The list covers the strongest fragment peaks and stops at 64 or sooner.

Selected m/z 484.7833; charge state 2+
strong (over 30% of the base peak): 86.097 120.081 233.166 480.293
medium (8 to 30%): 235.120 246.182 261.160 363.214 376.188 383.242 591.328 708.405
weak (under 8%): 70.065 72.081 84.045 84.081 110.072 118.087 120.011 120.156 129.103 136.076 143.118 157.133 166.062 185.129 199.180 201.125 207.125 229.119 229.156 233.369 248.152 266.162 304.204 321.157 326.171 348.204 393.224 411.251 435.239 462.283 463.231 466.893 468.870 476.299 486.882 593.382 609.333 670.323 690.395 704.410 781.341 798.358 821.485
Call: FLDLPHKV 99%
Formula: C47H73N11O11; Theoretical neutral mass: 967.5491 Da; Error: +3.0 ppm; Matched intensity: 87%; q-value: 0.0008; Order not shown by the fragments: none
Peak annotations: imm P = 70.07; imm V = 72.08; imm K-NH3 = 84.08; imm L/I = 86.10; imm H = 110.07; y(1) = 118.09; imm F = 120.08; int. LD-CO = 201.13; int. PH-CO = 207.13; int. LD = 229.12; y(2)-NH3 = 229.16; a(2) = 233.17; int. PH = 235.12; y(2) = 246.18; b(2) = 261.16; int. HK = 266.16; int. DLP = 326.17; int. LPH = 348.20; int. PHK = 363.21; b(3) = 376.19; y(3) = 383.24; y(7)^2 = 411.25; y(4)-H2O = 462.28; int. DLPH = 463.23; int. LPHK = 476.30; y(4) = 480.29; y(5) = 593.38; y(6)-H2O = 690.40; y(6) = 708.41; y(7) = 821.49

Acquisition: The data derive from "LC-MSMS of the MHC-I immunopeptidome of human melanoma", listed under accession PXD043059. Biological source: Homo sapiens. Conditions of this sample: extract: MHC class I immunoprecipitated peptides. Enzyme field: none; sample not digested. The instrument used was orbitrap.